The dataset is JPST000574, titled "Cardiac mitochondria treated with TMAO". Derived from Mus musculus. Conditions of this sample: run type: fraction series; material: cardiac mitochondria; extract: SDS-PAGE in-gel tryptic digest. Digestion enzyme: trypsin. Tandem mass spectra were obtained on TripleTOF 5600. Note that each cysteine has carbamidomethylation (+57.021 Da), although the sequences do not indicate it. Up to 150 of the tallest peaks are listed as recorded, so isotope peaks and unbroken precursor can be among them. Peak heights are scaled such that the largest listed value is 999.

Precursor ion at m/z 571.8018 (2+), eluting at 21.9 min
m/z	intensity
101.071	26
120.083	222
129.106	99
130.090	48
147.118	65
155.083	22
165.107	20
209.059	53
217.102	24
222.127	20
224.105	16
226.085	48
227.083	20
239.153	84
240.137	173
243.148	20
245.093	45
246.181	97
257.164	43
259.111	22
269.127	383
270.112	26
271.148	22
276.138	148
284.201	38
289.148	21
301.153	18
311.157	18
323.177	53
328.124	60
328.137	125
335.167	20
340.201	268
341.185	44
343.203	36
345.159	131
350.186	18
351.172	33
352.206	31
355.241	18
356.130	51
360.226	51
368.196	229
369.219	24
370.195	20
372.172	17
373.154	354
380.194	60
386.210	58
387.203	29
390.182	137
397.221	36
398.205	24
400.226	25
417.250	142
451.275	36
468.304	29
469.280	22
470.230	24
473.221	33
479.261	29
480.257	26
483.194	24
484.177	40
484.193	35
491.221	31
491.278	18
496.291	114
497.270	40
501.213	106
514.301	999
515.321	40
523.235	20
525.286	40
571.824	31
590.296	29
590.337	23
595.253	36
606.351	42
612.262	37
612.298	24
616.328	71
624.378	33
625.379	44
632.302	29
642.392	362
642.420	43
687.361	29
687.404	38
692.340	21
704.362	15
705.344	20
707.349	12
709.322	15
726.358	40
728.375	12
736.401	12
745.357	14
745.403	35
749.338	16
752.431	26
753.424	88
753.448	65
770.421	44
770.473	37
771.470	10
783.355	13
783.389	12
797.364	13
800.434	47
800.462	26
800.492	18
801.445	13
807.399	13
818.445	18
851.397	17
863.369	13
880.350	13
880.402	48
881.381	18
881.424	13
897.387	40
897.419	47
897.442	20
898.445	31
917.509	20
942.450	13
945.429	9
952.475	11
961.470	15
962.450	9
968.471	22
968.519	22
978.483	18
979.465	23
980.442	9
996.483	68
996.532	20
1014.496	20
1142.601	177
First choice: [-17.0265]-QNFQKPGNVK (firm)
Chemical formula: C51H79N15O15
Protein match: MICOS complex subunit Mic26 (Apoo, Q9DCZ4)
Position in protein: 183-192
Species: Mus musculus
Order not shown by the fragments: Q1-N2
Fragment ions:
* 101.071 = immonium Q
* 120.083 = immonium F
* 155.083 = PG internal
* 209.059 = b2-17
* 226.085 = b2
* 246.181 = y2
* 257.164 = QK internal
* 269.127 = PGN internal
* 276.138 = FQ internal
* 343.203 = y3-17
* 345.159 = a3
* 356.130 = b3-17
* 360.226 = y3
* 368.196 = PGNV internal
* 373.154 = b3
* 397.221 = KPGN internal
* 400.226 = y4-17
* 417.250 = y4
* 483.194 = b4-18
* 484.177 = b4-17
* 497.270 = y5-17
* 501.213 = b4
* 514.301 = y5
* 625.379 = y6-17
* 642.392 = y6
* 709.322 = b6-17
* 726.358 = b6
* 753.424 = y7-17
* 783.389 = b7
* 880.402 = b8-17
* 897.419 = b8
* 917.509 = y8
* 978.483 = b9-18
* 979.465 = b9-17
* 996.483 = b9
* 1142.601 = prec